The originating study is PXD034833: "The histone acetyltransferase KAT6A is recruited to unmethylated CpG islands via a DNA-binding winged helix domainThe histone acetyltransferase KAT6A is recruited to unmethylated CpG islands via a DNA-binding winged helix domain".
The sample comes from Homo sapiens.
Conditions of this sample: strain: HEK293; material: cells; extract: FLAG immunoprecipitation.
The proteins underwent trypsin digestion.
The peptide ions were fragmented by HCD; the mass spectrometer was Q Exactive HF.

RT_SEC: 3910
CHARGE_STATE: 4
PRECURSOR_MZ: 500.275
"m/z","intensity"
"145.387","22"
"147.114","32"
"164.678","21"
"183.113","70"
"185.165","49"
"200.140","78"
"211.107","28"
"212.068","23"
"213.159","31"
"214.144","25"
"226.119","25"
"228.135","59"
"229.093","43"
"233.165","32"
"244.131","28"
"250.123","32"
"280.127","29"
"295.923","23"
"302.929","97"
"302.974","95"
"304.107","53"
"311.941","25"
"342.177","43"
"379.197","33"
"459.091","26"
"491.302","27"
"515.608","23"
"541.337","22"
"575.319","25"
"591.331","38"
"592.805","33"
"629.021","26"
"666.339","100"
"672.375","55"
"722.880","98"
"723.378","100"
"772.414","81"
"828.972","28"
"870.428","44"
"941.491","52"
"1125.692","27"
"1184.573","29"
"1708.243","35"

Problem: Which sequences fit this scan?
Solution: LNNLVLFDKATYDKLCK, probability 99%

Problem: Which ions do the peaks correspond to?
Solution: 147.114 (y1), 200.140 (a2), 211.107 (b2-NH3), 228.135 (b2), 250.123 (y2), 342.177 (b3), 491.302 (y4), 592.805 (y10^2), 666.339 (y11^2), 722.880 (y12^2), 723.378 (y12^2 iso1), 772.414 (y13^2)